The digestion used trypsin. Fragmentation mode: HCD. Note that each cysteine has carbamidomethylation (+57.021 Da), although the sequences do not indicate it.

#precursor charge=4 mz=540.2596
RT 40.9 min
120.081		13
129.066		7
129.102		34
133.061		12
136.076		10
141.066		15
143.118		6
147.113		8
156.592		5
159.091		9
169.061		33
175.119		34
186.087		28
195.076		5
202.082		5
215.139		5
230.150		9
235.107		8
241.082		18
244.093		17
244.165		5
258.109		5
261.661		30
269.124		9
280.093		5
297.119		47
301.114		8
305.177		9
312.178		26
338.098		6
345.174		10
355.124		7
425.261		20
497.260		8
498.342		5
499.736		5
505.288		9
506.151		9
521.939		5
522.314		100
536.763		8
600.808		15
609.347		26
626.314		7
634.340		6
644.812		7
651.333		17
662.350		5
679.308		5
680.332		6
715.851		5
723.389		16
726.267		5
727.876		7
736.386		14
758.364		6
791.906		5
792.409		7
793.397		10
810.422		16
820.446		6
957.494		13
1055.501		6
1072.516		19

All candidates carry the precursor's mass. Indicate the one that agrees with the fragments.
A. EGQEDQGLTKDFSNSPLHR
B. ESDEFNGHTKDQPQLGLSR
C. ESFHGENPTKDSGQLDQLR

Result: A, EGQEDQGLTKDFSNSPLHR. Matches among the b and y ions: 16 for A, 1 for B and 2 for C.

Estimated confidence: confident, 99%
Peak assignments: y(1) 175.119 | y(2) 312.178 | y(2)^2 156.592 | y(3) 425.261 | y(4) 522.314 | y(4)^2 261.661 | y(5) 609.347 | y(5)^2 305.177 | y(6) 723.389 | y(7) 810.422 | y(8) 957.494 | y(9) 1072.516 | y(9)^2 536.763 | y(10)^2 600.808 | y(11)^2 651.333 | y(13)^2 736.386 | y(4)-NH3 505.288 | y(7)-H2O 792.409 | y(7)-NH3 793.397 | y(13)-NH3^2 727.876 | y(14)-NH3^2 791.906 | b(2)-H2O 169.061 | b(3)-H2O 297.119 | b(7)-H2O 726.267 | internal GQ 186.087 | internal SN 202.082 | internal LT 215.139 | internal TK 230.150 | internal FS 235.107 | internal DQ 244.093 | internal QE 258.109 | internal DQG 301.114 | internal TKD 345.174 | imm. F 120.081